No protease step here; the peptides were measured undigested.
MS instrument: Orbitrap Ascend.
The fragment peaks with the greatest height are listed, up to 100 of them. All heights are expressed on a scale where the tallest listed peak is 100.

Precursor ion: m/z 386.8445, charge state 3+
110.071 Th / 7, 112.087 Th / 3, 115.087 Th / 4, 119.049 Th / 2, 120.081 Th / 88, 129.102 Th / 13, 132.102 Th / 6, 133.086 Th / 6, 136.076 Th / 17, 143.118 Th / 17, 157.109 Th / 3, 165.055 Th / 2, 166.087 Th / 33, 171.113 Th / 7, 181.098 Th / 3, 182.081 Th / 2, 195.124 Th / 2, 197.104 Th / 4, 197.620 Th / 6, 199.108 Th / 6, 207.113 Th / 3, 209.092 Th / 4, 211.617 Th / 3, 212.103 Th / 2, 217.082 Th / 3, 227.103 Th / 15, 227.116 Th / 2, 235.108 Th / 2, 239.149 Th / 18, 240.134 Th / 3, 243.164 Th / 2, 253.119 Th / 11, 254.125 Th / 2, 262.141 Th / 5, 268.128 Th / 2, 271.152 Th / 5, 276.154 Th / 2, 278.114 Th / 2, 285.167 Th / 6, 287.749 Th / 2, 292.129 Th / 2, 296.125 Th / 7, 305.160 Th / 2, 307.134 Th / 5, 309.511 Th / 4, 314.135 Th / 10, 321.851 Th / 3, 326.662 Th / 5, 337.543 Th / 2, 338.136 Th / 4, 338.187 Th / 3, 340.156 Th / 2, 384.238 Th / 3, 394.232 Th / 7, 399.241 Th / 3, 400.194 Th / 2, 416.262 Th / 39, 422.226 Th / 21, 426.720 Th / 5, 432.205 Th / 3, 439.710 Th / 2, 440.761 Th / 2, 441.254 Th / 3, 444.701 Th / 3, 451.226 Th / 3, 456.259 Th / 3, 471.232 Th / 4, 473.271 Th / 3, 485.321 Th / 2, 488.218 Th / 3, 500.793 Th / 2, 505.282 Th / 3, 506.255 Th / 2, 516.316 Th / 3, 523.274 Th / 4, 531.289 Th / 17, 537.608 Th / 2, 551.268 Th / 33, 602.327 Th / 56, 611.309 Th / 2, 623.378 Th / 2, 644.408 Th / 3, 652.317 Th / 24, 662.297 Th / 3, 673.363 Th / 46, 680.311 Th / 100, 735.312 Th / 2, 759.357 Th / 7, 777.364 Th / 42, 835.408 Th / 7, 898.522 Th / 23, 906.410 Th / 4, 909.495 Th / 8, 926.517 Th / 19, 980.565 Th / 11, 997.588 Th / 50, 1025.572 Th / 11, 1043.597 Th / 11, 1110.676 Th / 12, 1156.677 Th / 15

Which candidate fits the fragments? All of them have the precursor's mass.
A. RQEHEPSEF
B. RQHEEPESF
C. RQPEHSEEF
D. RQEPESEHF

Answer: B, RQHEEPESF. Looking at matched b and y ions, we get 5 for A, 9 for B, 2 for C and 2 for D.

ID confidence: very high, 99%
Matched peaks: 166.087 is y1 +F; 253.119 is y2 +S; 285.167 is b2 +RQ; 422.226 is b3 +H; 211.617 is b3++; 551.268 is b4 +E; 680.311 is b5 +E; 777.364 is b6 +P; 906.410 is b7 +E; 235.108 is y2-H2O; 662.297 is b5-H2O; 759.357 is b6-H2O; 444.701 is b7-H2O++; 488.218 is b8-H2O++; 394.232 is a3; 523.274 is a4; 652.317 is a5; 296.125 is int PES-H2O; 314.135 is int PES; 110.071 is Imm-H; 112.087 is Imm-R-NH3; 120.081 is Imm-F